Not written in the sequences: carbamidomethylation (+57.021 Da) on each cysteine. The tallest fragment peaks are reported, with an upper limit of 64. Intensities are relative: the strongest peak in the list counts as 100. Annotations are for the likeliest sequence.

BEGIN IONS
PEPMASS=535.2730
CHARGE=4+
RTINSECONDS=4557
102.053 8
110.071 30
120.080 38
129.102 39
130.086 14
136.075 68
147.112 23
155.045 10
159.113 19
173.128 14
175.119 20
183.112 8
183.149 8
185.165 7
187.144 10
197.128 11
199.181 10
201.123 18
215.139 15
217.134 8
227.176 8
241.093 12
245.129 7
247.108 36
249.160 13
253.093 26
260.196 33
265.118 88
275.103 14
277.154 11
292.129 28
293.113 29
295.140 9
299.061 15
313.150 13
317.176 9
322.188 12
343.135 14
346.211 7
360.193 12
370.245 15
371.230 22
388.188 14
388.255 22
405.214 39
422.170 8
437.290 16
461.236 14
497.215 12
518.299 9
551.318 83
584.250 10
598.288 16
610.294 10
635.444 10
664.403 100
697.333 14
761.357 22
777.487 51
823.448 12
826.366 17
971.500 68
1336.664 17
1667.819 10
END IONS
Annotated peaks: 147.112 y1 +K, 346.211 y3 +QA, 461.236 y4 +D, 598.288 y5 +H, 761.357 y6 +Y, 971.500 y8 +PL, 1336.664 y11 +HDI, 1667.819 y14 +SPF, 129.102 y1-H2O, 130.086 y1-NH3, 201.123 y2-NH3, 155.045 b2-NH3, 241.093 b3-H2O, 497.215 internal PFHD, 610.294 internal PFHDI, 110.071 imm. H, 120.080 imm. F, 136.075 imm. Y
Rank 1: GNSVISPFHDIPLYHDQAK, highly likely
PTMs: none
Elemental formula: C97H144N26O29
Precursor error: +1.7 ppm
Share of listed intensity explained: 31%
Bond coverage: 8 of 18
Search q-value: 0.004
Observed mass: 2137.063 Da
Order not fixed by the main ion series: G1-I5, S6-F8, H9-I11, P12-L13, Q17-A18

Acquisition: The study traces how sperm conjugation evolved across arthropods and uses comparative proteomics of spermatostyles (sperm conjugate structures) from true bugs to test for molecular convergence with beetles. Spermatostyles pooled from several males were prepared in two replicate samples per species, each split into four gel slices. The sample: organism: Cuerna striata; material: spermatostyles (pooled from several males); extract: SDS-PAGE gel slice, in-gel tryptic digest; fraction: gel slice 4. Enzyme used for proteolysis: trypsin. The instrument used was Orbitrap Fusion Lumos.